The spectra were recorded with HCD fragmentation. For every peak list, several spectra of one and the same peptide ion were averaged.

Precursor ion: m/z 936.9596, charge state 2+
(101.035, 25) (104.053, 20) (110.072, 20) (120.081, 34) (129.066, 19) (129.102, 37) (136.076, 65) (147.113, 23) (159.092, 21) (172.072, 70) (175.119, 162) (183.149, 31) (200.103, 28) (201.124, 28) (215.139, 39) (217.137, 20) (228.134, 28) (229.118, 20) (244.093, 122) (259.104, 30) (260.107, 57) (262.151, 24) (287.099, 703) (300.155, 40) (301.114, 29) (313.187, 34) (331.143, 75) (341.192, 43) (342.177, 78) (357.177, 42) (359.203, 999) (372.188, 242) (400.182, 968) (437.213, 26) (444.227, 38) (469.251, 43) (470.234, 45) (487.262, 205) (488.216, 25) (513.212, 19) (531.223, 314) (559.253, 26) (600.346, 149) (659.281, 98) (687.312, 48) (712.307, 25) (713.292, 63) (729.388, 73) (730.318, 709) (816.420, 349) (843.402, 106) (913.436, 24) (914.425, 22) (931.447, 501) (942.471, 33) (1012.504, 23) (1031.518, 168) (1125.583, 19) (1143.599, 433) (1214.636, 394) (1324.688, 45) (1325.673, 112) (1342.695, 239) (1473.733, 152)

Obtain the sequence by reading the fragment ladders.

Precursor m/z 936.9596 at 2+ works out to 1871.905 Da neutral mass.

Beginning at water plus a proton (19.018), read the y ions from the C-terminus:
y1 175.119: +156.101 = R
y2 262.151: +87.032 = S
y3 359.203: +97.052 = P
y4 487.262: +128.059 = Q
y5 600.346: +113.084 = L/I
y6 729.388: +129.042 = E
y7 816.420: +87.032 = S
y8 931.447: +115.027 = D
y10 1143.599: +212.152 = a gap that may be L/I + V (this step gives no order)
y11 1214.636: +71.037 = A
y12 1342.695: +128.059 = Q
y13 1473.733: +131.038 = M
Delta mass, final y ion to intact peptide (MH+): 399.18 = residues not identified by this step

The b ions, taken from the N-terminus, build up from a proton (1.007):
b1 101.035: +100.028 = G with the terminal +43.01
b2 172.072: +71.037 = A
b3 287.099: +115.027 = D
b4 400.182: +113.083 = L/I
b5 531.223: +131.041 = M
b6 659.281: +128.058 = Q
b7 730.318: +71.037 = A
b8 843.402: +113.084 = L/I
b9 942.471: +99.069 = V

matched_peptide = [Carbamyl]-GADLMQALVDSELQPSR; calculated_mass = 1871.905 Da. The masses do not tell L from I, so that choice is not read from the ladders.

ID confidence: near certain
Peaks accounted for:
b(1)	101.04
Imm-M	104.05
b(2)	172.07
y(1)	175.12
internal QA	200.10
internal DL-28	201.12
internal DL	229.12
a(3)	259.10
internal MQ	260.11
y(2)	262.15
b(3)	287.10
internal ADL	300.16
internal QAL	313.19
internal MQA	331.14
y(3)-18	341.19
y(3)-17	342.18
y(3)	359.20
a(4)	372.19
b(4)	400.18
internal LMQA	444.23
y(4)-18	469.25
y(4)-17	470.23
y(4)	487.26
internal DLMQ	488.22
b(5)-18	513.21
b(5)	531.22
y(5)	600.35
b(6)	659.28
b(7)-18	712.31
b(7)-17	713.29
y(6)	729.39
b(7)	730.32
y(7)	816.42
b(8)	843.40
y(8)-18	913.44
y(8)-17	914.43
y(8)	931.45
b(9)	942.47
y(9)-18	1012.50
y(10)-18	1125.58
y(10)	1143.60
y(11)	1214.64
y(12)-18	1324.69
y(12)-17	1325.67
y(12)	1342.70
y(13)	1473.73